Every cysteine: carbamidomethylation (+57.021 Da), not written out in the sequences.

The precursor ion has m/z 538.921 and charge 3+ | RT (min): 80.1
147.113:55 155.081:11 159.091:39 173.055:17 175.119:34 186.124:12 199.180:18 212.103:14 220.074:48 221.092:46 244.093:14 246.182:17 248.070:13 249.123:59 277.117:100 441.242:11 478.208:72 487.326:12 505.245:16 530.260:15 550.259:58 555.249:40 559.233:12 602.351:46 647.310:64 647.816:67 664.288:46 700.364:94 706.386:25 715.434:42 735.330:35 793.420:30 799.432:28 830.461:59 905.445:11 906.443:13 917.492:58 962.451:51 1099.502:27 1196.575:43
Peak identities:
- y4, 478.208
- y12(2+)+i, 647.816
- y12(2+), 647.310
- y10(2+), 550.259
- y9, 962.451
- y5, 664.288
- b2, 221.092
- y11, 1196.575
- W immonium, 159.091
- y6, 735.330
- y1, 175.119
- y10, 1099.502
Matches:
- YGTPPHGGIAWGMDR (very high, 99%)
Modified residues: none
Elemental formula: C72H103N21O20S
Theoretical neutral mass: 1613.7409 Da
Intensity explained: 40%
Bonds covered: 9 of 14
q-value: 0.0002
From protein: Aspartate--tRNA(Asp/Asn) ligase (aspS, Q6MI59)
Species: Bdellovibrio bacteriovorus
Observed mass: 1613.741 Da
Order taken from the database: Y1-G2, G7-I9, G12-D14

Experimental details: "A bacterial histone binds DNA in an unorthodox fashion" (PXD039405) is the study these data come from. The sample: organism: Bdellovibrio bacteriovorus; material: cells; extract: whole cell extract; method: Q Exactive, HCD, 120 min gradient. Enzyme: trypsin. The experiment used HCD for fragmentation.